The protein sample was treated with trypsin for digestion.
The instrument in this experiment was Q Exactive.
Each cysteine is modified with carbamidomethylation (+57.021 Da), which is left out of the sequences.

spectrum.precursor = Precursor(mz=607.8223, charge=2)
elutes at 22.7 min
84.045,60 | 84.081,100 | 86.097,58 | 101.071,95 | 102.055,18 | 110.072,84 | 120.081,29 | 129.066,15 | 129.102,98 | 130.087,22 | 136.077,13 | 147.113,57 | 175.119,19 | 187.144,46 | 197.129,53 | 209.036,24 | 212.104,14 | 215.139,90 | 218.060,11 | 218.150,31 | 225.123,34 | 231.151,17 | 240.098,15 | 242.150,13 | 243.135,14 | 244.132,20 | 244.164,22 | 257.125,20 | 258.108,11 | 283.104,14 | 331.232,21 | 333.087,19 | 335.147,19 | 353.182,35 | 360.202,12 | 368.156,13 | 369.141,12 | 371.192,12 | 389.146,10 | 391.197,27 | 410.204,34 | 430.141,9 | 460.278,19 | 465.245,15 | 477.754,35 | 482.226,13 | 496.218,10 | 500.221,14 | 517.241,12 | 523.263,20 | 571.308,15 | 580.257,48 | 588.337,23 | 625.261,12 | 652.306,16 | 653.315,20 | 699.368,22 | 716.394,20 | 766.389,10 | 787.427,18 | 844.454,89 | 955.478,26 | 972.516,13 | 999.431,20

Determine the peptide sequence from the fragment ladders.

Precursor m/z 607.8223, charge 2+, neutral mass 1213.630 Da.

y ladder as read from the C-terminus, with water plus a proton (19.018) as the base:
y1 147.113: +128.095 = K
y2 218.150: +71.037 = A
y3 331.232: +113.082 = L/I
y4 460.278: +129.046 = E
y5 588.337: +128.059 = Q
y6 716.394: +128.057 = Q
y7 787.427: +71.033 = A
y8 844.454: +57.027 = G
y9 972.516: +128.062 = Q
Spacing between the final y ion and MH+: 242.12 = maybe E + L/I, or K + N, or N + Q; order not shown

Reading from the N-terminal end, the b series starts at a proton (1.007):
b2 243.135: +242.128 = maybe E + L/I, or K + N; order not shown
b3 371.192: +128.057 = Q

Putting the steps together: (242.128 Da)QGAQQELAK. This is not a full sequence. Each L may be isoleucine.

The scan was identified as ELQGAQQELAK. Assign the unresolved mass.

EL accounts for the 242.128 gap (calc. 242.127).
Calculated mass 1213.630 Da; observed 1213.630 Da.

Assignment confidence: 99%
What each peak is: 84.045 [imm. E-H2O], 84.081 [imm. K-NH3], 86.097 [imm. L/I], 101.071 [imm. Q], 102.055 [a_1], 129.102 [y_1-H2O], 130.087 [y_1-NH3], 147.113 [y_1], 215.139 [a_2], 218.150 [y_2], 225.123 [b_2-H2O], 243.135 [b_2], 257.125 [int(QGA)], 331.232 [y_3], 353.182 [b_3-H2O], 371.192 [b_3], 410.204 [b_4-H2O], 460.278 [y_4], 477.754 [y_9-H2O++], 482.226 [b_5-NH3], 571.308 [y_5-NH3], 588.337 [y_5], 699.368 [y_6-NH3], 716.394 [y_6], 787.427 [y_7], 844.454 [y_8], 955.478 [y_9-NH3], 972.516 [y_9]